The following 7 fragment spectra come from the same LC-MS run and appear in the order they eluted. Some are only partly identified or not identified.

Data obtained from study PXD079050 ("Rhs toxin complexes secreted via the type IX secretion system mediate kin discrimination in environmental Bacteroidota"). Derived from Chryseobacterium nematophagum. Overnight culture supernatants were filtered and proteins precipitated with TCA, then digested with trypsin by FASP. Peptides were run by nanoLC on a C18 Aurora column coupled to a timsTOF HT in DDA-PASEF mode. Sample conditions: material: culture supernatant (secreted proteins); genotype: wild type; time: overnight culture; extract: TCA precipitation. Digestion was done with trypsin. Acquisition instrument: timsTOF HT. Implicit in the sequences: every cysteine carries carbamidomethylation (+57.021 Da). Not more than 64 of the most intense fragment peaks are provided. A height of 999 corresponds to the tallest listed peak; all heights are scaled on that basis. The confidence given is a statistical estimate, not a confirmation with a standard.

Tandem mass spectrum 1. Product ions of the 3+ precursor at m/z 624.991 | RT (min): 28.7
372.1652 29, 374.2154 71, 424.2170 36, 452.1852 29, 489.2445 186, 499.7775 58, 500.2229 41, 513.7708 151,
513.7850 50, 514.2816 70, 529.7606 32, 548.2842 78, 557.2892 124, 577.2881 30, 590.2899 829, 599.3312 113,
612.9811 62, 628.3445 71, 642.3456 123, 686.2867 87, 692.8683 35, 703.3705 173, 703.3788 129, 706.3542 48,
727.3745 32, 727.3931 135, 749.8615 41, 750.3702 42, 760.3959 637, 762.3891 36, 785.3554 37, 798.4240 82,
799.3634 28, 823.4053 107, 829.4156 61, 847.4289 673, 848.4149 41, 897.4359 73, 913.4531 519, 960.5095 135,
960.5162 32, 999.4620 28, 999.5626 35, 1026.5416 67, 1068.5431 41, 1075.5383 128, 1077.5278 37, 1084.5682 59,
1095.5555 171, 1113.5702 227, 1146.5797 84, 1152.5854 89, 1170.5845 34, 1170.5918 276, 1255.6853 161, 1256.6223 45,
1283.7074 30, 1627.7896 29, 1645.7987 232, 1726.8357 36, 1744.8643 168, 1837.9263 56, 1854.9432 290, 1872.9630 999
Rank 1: no peptide assigned

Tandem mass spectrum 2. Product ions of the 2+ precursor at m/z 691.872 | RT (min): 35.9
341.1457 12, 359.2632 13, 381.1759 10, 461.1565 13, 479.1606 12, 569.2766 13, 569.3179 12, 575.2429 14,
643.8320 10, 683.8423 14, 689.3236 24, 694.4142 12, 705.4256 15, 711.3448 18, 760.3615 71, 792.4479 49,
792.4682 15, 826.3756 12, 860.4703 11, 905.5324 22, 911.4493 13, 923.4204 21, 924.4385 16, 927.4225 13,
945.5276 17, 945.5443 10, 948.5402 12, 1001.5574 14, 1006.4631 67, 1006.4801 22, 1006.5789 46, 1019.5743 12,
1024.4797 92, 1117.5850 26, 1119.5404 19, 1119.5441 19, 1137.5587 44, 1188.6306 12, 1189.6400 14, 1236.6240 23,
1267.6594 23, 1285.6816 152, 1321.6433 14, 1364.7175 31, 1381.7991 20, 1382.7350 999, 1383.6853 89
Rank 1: unknown

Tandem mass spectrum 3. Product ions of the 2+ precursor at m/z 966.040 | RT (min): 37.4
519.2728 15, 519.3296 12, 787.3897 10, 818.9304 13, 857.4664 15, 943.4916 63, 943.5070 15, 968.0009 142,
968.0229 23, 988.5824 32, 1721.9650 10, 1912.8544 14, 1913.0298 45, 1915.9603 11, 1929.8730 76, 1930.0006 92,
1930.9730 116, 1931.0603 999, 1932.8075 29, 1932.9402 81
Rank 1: KGVVYTLNIPVNNPSSTK (prob. 60%); else anything else (prob. 40%)
Explained peaks:
m/z 1931.0603: parent
m/z 943.4916: y9
m/z 988.5824: b9
m/z 519.2728: y5

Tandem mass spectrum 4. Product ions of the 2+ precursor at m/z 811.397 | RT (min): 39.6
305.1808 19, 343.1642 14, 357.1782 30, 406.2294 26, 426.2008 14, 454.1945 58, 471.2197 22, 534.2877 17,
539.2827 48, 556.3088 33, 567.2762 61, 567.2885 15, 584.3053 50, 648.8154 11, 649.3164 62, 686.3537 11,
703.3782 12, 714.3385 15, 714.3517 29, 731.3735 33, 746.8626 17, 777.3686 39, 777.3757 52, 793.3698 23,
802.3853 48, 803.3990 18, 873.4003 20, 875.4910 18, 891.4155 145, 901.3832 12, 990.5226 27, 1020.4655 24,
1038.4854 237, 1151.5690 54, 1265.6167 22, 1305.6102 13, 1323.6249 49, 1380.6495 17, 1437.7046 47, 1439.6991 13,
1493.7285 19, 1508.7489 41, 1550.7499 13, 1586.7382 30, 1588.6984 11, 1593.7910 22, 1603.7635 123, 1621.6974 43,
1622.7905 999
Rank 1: AGLDNLFNQDQTSAK (prob. 99%)
PTMs: none | Calculated mass: 1620.7744 Da | Matched intensity: 41% | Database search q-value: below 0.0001 | Species: Chryseobacterium nematophagum
Explained peaks:
m/z 1038.4854: y9
m/z 891.4155: y8
m/z 649.3164: y6
m/z 567.2762: b6-17
m/z 454.1945: b5-17
m/z 1151.5690: y10
m/z 777.3757: y7
m/z 584.3053: b6
m/z 802.3853: parent-18^2+
m/z 731.3735: b7
m/z 556.3088: a6
m/z 357.1782: b4
m/z 714.3517: b7-17
m/z 406.2294: y4
m/z 1020.4655: y9-18
m/z 471.2197: b5
m/z 1265.6167: y11
m/z 873.4003: y8-18
m/z 1493.7285: y13
m/z 305.1808: y3
m/z 1380.6495: y12
m/z 534.2877: y5
m/z 567.2885: y10-18^2+
m/z 343.1642: internal LDN
m/z 1550.7499: y14
m/z 703.3782: a7

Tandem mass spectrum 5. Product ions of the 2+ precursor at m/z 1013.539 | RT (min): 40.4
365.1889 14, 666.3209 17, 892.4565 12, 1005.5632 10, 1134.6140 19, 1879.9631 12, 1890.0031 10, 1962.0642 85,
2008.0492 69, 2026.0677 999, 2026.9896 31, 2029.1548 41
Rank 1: HNIVSDIELIKM[Oxidation]QDINK (prob. 90%)
PTMs: oxidation on M12 | Calculated mass: 2025.0565 Da | Matched intensity: 81% | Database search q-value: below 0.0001
Explained peaks:
m/z 2026.0677: parent
m/z 1134.6140: b10
m/z 666.3209: b6
m/z 365.1889: b3
m/z 892.4565: y7
m/z 1879.9631: b16

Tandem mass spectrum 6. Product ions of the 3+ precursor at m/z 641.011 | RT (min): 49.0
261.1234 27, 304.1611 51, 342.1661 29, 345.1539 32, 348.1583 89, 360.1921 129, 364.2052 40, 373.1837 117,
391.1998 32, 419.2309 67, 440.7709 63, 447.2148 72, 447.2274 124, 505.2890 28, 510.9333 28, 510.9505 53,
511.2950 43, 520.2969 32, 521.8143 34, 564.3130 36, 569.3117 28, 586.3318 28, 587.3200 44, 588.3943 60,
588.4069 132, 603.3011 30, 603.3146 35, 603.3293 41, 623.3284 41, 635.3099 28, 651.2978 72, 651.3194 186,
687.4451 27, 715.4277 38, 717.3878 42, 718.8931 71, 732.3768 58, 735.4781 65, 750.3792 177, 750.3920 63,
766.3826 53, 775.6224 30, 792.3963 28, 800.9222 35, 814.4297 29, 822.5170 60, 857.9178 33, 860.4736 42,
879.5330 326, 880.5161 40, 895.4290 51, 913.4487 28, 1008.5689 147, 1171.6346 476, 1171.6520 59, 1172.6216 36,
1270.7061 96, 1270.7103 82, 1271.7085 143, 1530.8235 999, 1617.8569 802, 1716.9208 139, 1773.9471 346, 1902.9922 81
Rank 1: FGVSPYVYEGSFSLLKK (prob. 99%)
PTMs: none | Calculated mass: 1920.0033 Da | Matched intensity: 75% | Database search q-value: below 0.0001
Explained peaks:
m/z 1530.8235: y13
m/z 1617.8569: y14
m/z 1171.6346: y10
m/z 1773.9471: y16
m/z 879.5330: y8
m/z 651.3194: b6
m/z 750.3792: b7
m/z 1008.5689: y9
m/z 1271.7085: y11 M+1
m/z 1716.9208: y15
m/z 588.4069: y5
m/z 360.1921: internal PYV
m/z 447.2274: internal VSPY
m/z 373.1837: b4-18
m/z 1270.7061: y11
m/z 348.1583: internal SPY
m/z 735.4781: y6
m/z 822.5170: y7
m/z 732.3768: b7-18
m/z 304.1611: b3
m/z 895.4290: b8-18
m/z 717.3878: y12^2+
m/z 800.9222: y14-17^2+
m/z 391.1998: b4
m/z 586.3318: y10^2+
m/z 913.4487: b8
m/z 261.1234: internal PY

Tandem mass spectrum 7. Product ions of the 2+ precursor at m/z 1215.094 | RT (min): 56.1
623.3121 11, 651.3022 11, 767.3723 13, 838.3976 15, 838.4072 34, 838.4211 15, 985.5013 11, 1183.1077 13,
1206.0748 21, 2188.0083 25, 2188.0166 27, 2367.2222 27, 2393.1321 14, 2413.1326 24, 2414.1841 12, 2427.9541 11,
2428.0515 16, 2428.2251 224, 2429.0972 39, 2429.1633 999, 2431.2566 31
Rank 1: QLGGSATAGLESSMSTLAGSFDSVR (prob. 40%); else QLGGSATAGLEASM[Oxidation]STLAGSFDSVR (prob. 15%); else anything else (prob. 45%)
More than one peptide fits the precursor and some of the fragments.
Explained peaks under the best match:
m/z 2429.1633: parent
m/z 838.4072: y8
m/z 2188.0166: y23
m/z 1206.0748: parent-18^2+
m/z 767.3723: y7
m/z 623.3121: y5
m/z 985.5013: b11